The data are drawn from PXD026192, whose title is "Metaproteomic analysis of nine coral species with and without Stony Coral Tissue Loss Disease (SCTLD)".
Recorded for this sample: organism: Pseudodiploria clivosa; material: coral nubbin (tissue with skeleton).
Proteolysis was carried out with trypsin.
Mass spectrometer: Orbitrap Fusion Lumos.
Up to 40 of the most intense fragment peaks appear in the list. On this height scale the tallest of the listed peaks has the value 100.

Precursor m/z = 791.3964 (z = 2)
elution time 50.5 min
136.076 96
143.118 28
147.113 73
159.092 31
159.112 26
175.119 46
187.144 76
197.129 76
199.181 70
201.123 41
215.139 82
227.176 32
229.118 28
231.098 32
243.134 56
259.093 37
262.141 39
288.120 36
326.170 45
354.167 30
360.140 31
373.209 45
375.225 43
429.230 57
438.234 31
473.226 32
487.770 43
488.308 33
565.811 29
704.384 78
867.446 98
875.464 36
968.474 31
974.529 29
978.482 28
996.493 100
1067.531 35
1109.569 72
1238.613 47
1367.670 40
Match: LTEELEYTDLLDK
Certainty: 0.90
Molecular formula: C70H112N14O27
Theoretical neutral mass: 1580.7821 Da
Precursor mass error: -2.5 ppm
Explained intensity: 72%
Order not fixed by the main ion series: L1-T2, T8-D9
What each peak is: 136.076 is immonium Y, 147.113 is y1, 187.144 is a2, 197.129 is b2-H2O, 199.181 is int LL-CO, 201.123 is int DL-CO, 215.139 is b2, 227.176 is int LL, 229.118 is int DL, 231.098 is int TE, 243.134 is int EL, 259.093 is int EE, 262.141 is y2, 326.170 is b3-H2O, 360.140 is int TEE, 375.225 is y3, 473.226 is b4, 488.308 is y4, 704.384 is y6, 867.446 is y7, 978.482 is y8-H2O, 996.493 is y8, 1109.569 is y9, 1238.613 is y10, 1367.670 is y11